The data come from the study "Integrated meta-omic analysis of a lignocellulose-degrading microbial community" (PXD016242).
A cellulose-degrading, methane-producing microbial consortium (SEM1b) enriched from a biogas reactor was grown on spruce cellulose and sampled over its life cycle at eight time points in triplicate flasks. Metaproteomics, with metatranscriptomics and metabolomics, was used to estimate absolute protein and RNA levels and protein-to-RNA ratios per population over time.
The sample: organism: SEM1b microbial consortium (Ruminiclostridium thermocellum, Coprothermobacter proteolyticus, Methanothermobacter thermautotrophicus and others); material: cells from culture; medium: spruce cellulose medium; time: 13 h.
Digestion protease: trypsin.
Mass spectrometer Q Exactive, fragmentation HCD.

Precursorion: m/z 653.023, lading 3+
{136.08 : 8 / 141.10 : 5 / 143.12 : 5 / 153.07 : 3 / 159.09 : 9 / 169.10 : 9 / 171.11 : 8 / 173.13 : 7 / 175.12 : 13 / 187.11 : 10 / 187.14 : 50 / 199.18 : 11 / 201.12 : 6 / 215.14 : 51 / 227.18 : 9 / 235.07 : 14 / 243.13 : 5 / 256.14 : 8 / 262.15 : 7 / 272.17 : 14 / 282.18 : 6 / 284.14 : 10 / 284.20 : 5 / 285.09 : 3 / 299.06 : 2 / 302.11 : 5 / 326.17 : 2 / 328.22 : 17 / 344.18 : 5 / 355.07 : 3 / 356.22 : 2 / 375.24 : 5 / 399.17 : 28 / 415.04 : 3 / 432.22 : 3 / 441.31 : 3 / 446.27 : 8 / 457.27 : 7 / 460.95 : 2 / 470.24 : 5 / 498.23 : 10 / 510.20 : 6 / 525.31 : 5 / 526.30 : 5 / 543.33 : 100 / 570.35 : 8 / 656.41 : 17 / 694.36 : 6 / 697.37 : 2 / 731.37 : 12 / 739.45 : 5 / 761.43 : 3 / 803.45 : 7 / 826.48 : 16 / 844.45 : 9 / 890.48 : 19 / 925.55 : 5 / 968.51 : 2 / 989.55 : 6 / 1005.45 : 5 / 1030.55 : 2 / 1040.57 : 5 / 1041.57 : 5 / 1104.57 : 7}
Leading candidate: TLIIEPWDVSM[Oxidation]IPAISR (high, 99%)
Intensity explained: 84% | Taxon: Coprothermobacter proteolyticus | Residues the ladder does not order: T1-L2, P6-W7
Ions assigned: 175.12 is y1 | 262.15 is y2 | 375.24 is y3 | 446.27 is y4 | 543.33 is y5 | 272.17 is y5^2+ | 656.41 is y6 | 803.45 is y7 | 890.48 is y8 | 989.55 is y9 | 1104.57 is y10 | 694.36 is y12^2+ | 215.14 is b2 | 328.22 is b3 | 441.31 is b4 | 570.35 is b5 | 968.51 is b8 | 525.31 is y5-H2O | 526.30 is y5-NH3 | 739.45 is y7-CH4SO | 826.48 is y8-CH4SO | 925.55 is y9-CH4SO | 1040.57 is y10-CH4SO | 187.14 is a2 | 141.10 is int PA-CO | 169.10 is int PA | 173.13 is int IS-CO | 187.11 is int VS | 199.18 is int LI-CO | 201.12 is int IS | 227.18 is int LI | 235.07 is int SM[Oxidation] | 243.13 is int IE | 256.14 is int PW-CO | 282.18 is int IPA | 284.14 is int PW | 302.11 is int WD | 356.22 is int IIE | 399.17 is int PWD | 498.23 is int PWDV | 159.09 is imm(W) | 1041.57 is y10-CH4SO M+1